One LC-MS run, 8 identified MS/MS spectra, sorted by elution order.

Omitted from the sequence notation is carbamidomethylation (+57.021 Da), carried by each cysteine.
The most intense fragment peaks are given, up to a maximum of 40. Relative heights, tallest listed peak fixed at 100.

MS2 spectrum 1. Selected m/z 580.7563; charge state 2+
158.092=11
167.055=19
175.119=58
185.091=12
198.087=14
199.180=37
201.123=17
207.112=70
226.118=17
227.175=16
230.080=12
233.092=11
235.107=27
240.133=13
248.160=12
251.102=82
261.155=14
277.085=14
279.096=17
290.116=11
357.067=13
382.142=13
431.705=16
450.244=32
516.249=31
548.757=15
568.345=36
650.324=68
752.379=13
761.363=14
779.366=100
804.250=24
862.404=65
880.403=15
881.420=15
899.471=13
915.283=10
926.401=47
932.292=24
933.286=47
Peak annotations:
| m/z | ion |
|---|---|
| 175.119 | y1 +R |
| 450.244 | y3 +FQ |
| 650.324 | y5 +AE |
| 779.366 | y6 +E |
| 926.401 | y7 +M(+15.99) |
| 235.107 | b2 +AY |
| 382.142 | b3 +M(+15.99) |
| 158.092 | y1-NH3 |
| 761.363 | y6-H2O |
| 862.404 | y7-CH4SO |
| 207.112 | a2 |
| 548.757 | parent-CH4SO++ |
| 277.085 | M(+15.99)E internal |
Ranked matches:
  AYM(+15.99)EAEFQR (confidence 99%)
Formula: C50H73N13O17S
Monoisotopic mass: 1159.4968 Da
Cleavages seen: 5 of 8

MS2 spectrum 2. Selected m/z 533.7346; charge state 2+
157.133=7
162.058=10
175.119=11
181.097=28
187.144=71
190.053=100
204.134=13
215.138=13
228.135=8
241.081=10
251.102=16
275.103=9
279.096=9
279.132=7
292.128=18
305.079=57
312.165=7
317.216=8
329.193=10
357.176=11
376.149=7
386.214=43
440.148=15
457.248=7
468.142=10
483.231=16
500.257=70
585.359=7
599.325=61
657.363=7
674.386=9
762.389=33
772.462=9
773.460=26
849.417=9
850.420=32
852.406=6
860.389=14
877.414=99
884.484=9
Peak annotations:
| m/z | ion |
|---|---|
| 175.119 | y1 +R |
| 329.193 | y3 +PG |
| 386.214 | y4 +G |
| 500.257 | y5 +N |
| 599.325 | y6 +V |
| 762.389 | y7 +Y |
| 877.414 | y8 +D |
| 190.053 | b1 +(+42.01)-M(+15.99) |
| 305.079 | b2 +D |
| 468.142 | b3 +Y |
| 312.165 | y3-NH3 |
| 483.231 | y5-NH3 |
| 860.389 | y8-NH3 |
| 241.081 | b2-CH4SO |
| 162.058 | a1 |
| 440.148 | a3 |
| 251.102 | DY-CO internal |
| 279.096 | DY internal |
Ranked matches:
  (+42.01)-M(+15.99)DYVNGPGR (confidence 99%)
Formula: C44H67N13O16S
Monoisotopic mass: 1065.4549 Da
Cleavages seen: 7 of 8

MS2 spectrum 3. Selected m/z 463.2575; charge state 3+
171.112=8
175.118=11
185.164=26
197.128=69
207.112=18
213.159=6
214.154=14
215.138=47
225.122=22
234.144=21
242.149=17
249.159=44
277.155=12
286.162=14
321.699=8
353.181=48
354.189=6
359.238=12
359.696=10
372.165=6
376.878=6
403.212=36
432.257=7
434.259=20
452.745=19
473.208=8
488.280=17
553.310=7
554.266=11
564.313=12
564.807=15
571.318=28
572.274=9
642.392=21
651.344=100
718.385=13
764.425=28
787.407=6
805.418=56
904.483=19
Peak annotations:
| m/z | ion |
|---|---|
| 234.144 | y2 +SK |
| 434.259 | y4 +TV |
| 571.318 | y5 +H |
| 286.162 | y5++ |
| 718.385 | y6 +F |
| 359.696 | y6++ |
| 805.418 | y7 +S |
| 403.212 | y7++ |
| 904.483 | y8 +V |
| 452.745 | y8++ |
| 553.310 | y5-H2O |
| 277.155 | y5-H2O++ |
| 787.407 | y7-H2O |
| 564.313 | y10-H2O++ |
| 564.807 | y10-NH3++ |
| 225.122 | b2-H2O |
| 353.181 | b3-H2O |
| 215.138 | a2 |
| 185.164 | LV-CO internal |
| 213.159 | LV internal |
| 214.154 | LQ-CO internal |
| 242.149 | LQ internal |
| 372.165 | SFH internal |
Ranked matches:
  ELQLVSFHTVSK (confidence 99%)
Formula: C63H102N16O19
Monoisotopic mass: 1386.7507 Da
Cleavages seen: 6 of 11

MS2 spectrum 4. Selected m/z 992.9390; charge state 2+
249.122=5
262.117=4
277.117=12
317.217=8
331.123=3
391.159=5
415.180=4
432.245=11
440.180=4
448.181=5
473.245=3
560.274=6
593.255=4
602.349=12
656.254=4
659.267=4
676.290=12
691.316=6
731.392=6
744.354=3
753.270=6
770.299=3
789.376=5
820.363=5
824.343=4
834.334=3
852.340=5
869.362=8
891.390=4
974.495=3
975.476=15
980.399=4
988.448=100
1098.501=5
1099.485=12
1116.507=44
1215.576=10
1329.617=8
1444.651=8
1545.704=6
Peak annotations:
| m/z | ion |
|---|---|
| 473.245 | y5 |
| 560.274 | y6 +S |
| 691.316 | y7 +M |
| 820.363 | y8 +E |
| 891.390 | y9 +A |
| 988.448 | y10 +P |
| 1116.507 | y11 +Q |
| 1215.576 | y12 +V |
| 1329.617 | y13 +N |
| 1444.651 | y14 +D |
| 1545.704 | y15 +T |
| 277.117 | b2 +FE |
| 440.180 | b3 +Y |
| 656.254 | b5 +TD |
| 770.299 | b6 +N |
| 869.362 | b7 +V |
| 1098.501 | y11-H2O |
| 1099.485 | y11-NH3 |
| 753.270 | b6-NH3 |
| 852.340 | b7-NH3 |
| 980.399 | b8-NH3 |
| 249.122 | a2 |
| 331.123 | TDN internal |
Ranked matches:
  FEYTDNVQPAEMSSGGPR (confidence 99%)
Formula: C84H125N23O31S
Monoisotopic mass: 1983.8633 Da
Cleavages seen: 12 of 17

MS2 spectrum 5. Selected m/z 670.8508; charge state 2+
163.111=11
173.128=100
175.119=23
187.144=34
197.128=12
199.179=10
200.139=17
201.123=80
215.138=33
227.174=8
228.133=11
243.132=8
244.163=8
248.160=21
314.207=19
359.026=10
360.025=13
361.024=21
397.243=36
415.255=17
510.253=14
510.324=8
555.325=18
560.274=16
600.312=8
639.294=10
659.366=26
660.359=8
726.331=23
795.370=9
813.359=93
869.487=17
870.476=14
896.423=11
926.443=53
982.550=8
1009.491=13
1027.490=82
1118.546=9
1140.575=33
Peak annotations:
| m/z | ion |
|---|---|
| 248.160 | y2 +TK |
| 510.253 | y4 +FD |
| 639.294 | y5 +E |
| 726.331 | y6 +S |
| 813.359 | y7 +S |
| 926.443 | y8 +I |
| 1027.490 | y9 +T |
| 1140.575 | y10 +L |
| 201.123 | b2 +SL |
| 314.207 | b3 +L |
| 415.255 | b4 +T |
| 397.243 | b4-H2O |
| 510.324 | b5-H2O |
| 173.128 | a2 |
| 187.144 | LT-CO internal |
| 197.128 | LT-H2O internal |
| 199.179 | LL-CO internal |
| 215.138 | LT internal |
| 227.174 | LL internal |
Ranked matches:
  SLLTISSEFDTK (confidence 99%)
Formula: C59H97N13O22
Monoisotopic mass: 1339.6871 Da
Cleavages seen: 8 of 11

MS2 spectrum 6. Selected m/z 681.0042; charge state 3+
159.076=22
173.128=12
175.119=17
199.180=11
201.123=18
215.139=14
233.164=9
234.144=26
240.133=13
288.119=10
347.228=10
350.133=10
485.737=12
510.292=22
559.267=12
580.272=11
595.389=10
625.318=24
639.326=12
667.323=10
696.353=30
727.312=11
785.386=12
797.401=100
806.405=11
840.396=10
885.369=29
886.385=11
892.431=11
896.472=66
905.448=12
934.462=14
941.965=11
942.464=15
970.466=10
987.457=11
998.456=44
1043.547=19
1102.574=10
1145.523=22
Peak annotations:
| m/z | ion |
|---|---|
| 234.144 | y2 +SK |
| 347.228 | y3 +L |
| 510.292 | y4 +Y |
| 625.318 | y5 +D |
| 696.353 | y6 +A |
| 797.401 | y7 +T |
| 896.472 | y8 +V |
| 1043.547 | y9 +F |
| 785.386 | y13++ |
| 892.431 | y15++ +DV |
| 941.965 | y16++ +V |
| 159.076 | b2 +GT |
| 885.369 | b8 |
| 998.456 | b9 +L |
| 1145.523 | b10 +F |
| 240.133 | b3-H2O |
| 934.462 | b9-CH4SO |
| 970.466 | a9 |
| 173.128 | TV-CO internal |
| 201.123 | TV internal |
| 288.119 | TAD internal |
| 350.133 | ADY internal |
| 942.464 | y16++ isotope |
Ranked matches:
  GTVDVHEM(+15.99)LFVTADYLSK (confidence 99%)
Formula: C91H141N21O30S
Monoisotopic mass: 2039.9874 Da
Cleavages seen: 12 of 17

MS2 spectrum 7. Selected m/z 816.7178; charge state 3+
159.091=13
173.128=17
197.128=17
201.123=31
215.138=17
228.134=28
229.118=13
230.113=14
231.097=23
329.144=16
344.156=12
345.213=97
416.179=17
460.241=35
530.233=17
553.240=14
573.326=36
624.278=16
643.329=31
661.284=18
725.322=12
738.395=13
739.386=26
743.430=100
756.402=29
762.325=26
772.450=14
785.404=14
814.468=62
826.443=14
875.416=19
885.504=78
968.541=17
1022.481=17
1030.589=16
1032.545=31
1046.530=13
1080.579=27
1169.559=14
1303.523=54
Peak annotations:
| m/z | ion |
|---|---|
| 345.213 | y3 +PTK |
| 460.241 | y4 +D |
| 573.326 | y5 +I |
| 743.430 | y7 +GI |
| 814.468 | y8 +A |
| 885.504 | y9 +A |
| 1032.545 | y10 +M(+15.99) |
| 553.240 | b5 |
| 624.278 | b6 +A |
| 725.322 | b7 +T |
| 1303.523 | b12 |
| 968.541 | y10-CH4SO |
| 201.123 | DL-CO internal |
| 229.118 | DL internal |
| 230.113 | ATG internal |
| 344.156 | ATGN internal |
Ranked matches:
  FGYNAATGNYEDLM(+15.99)AAGIIDPTK (confidence 99%)
Formula: C108H162N26O37S
Monoisotopic mass: 2447.1315 Da
Cleavages seen: 11 of 22

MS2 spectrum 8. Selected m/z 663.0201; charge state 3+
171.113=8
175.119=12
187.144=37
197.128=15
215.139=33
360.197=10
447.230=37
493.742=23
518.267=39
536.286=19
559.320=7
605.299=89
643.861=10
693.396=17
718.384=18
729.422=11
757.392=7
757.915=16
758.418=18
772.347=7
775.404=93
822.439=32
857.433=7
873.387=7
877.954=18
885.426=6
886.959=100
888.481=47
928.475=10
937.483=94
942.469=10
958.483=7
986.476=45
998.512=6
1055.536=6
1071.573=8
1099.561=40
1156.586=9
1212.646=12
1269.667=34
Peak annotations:
| m/z | ion |
|---|---|
| 175.119 | y1 +R |
| 360.197 | y3 +AN |
| 447.230 | y4 +S |
| 518.267 | y5 +A |
| 605.299 | y6 +S |
| 718.384 | y7 +L |
| 775.404 | y8 +G |
| 888.481 | y9 +I |
| 643.861 | y12++ +REI |
| 693.396 | y13++ +V |
| 757.915 | y14++ +E |
| 822.439 | y15++ +E |
| 886.959 | y16++ +E |
| 937.483 | y17++ +T |
| 215.139 | b2 +IT |
| 857.433 | b7 |
| 986.476 | b8 +E |
| 493.742 | b8++ |
| 1099.561 | b9 +I |
| 1212.646 | b10 +I |
| 1269.667 | b11 +G |
| 757.392 | y8-H2O |
| 877.954 | y16-H2O++ |
| 928.475 | y17-H2O++ |
| 197.128 | b2-H2O |
| 187.144 | a2 |
| 958.483 | a8 |
| 1071.573 | a9 |
| 171.113 | IG internal |
| 758.418 | y14++ isotope |
Ranked matches:
  ITEEEVREIIGLSASANR (confidence 99%)
Formula: C83H143N25O31
Monoisotopic mass: 1986.0382 Da
Cleavages seen: 16 of 17

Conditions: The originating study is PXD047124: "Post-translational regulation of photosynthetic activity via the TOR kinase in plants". Sample: Nicotiana benthamiana. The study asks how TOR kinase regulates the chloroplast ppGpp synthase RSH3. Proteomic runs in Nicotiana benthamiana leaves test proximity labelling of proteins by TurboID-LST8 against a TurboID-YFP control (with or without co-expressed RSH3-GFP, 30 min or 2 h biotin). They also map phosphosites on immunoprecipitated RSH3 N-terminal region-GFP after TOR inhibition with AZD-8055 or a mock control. The sample: material: leaf; treatment: biotin labelling; extract: streptavidin enrichment of biotinylated proteins. Enzyme: trypsin. Peptides were fragmented with HCD and the spectra were recorded on Q Exactive.